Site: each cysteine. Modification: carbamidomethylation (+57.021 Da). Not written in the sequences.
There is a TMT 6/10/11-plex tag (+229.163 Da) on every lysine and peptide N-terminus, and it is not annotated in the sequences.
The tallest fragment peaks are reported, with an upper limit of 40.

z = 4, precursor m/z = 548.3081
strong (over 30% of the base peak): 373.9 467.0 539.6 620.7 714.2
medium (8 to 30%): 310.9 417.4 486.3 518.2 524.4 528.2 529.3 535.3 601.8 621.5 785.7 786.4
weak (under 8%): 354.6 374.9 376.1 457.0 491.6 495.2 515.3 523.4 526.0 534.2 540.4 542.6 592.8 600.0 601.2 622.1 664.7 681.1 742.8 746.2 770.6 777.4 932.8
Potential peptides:
1) GPGVGVHVPATPQGSPM[Oxidation]K: 99%
Modifications: oxidation on M17 | Theoretical neutral mass: 2189.2033 Da | Precursor error: +0.0 ppm | Share of listed intensity explained: 39% | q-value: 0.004 | Source protein: Tubulin-specific chaperone cofactor E-like protein (Tbcel, Q8C5W3) | Protein positions: 27-44 | Organism: Mus musculus | Precursor neutral mass: 2189.203 Da | Stretches of unproven order: G1-H7, A10-T11, P12-Q13, M17-K18
Matched peaks: [(310.9, "y3++"), (417.4, "b7++"), (467.0, "b8++"), (515.3, "b9++"), (523.4, "y2"), (601.8, "b11++"), (620.7, "y3"), (714.2, "b13++"), (742.8, "b14++"), (786.4, "b15++"), (932.8, "b8")]

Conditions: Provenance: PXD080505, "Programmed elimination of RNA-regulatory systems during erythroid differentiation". Organisms in this study: Homo sapiens and Mus musculus. Digestion of the proteins employed trypsin. Ion dissociation was performed by CID. Fragment m/z values are accurate only to about 0.5.